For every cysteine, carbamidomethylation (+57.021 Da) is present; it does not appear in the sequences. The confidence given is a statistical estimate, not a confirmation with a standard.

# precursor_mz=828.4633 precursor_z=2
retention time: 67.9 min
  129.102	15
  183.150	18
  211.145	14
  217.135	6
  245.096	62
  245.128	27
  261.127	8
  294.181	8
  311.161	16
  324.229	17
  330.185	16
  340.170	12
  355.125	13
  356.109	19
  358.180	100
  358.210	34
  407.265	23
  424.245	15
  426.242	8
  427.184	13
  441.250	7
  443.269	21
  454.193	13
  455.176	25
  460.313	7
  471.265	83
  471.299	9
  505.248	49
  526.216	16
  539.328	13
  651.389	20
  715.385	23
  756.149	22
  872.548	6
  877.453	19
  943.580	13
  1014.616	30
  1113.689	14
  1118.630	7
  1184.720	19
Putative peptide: QEDVAVAAAVLESLLK (90%)
Mods: none
Formula: C73H126N18O25
Calculated mass: 1654.9142 Da
Precursor mass error: -1.3 ppm
Matched intensity: 22%
Cleavages seen: 6 of 15
Protein match: Man(5)GlcNAc(2)-PP-dolichol translocation protein RFT1 (RFT1, Q96AA3)
Residues: 319-334
Taxon: Homo sapiens
Order not shown by the fragments: Q1-V4, A9-E12, S13-K16
What each peak is: {"460.313": "y4", "872.548": "y8", "943.580": "y9 +A", "1014.616": "y10 +A", "1113.689": "y11 +V", "1184.720": "y12 +A", "129.102": "y1-H2O", "355.125": "b3-H2O", "356.109": "b3-NH3", "454.193": "b4-H2O", "455.176": "b4-NH3", "526.216": "b5-NH3"}

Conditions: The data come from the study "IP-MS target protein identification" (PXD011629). Recorded for this sample: material: SDS-PAGE gel band of immunoprecipitate; treatment: immunoprecipitation with monoclonal antibody; extract: antibody pull-down, in-gel digest. The protease here was trypsin. Acquired with HCD fragmentation.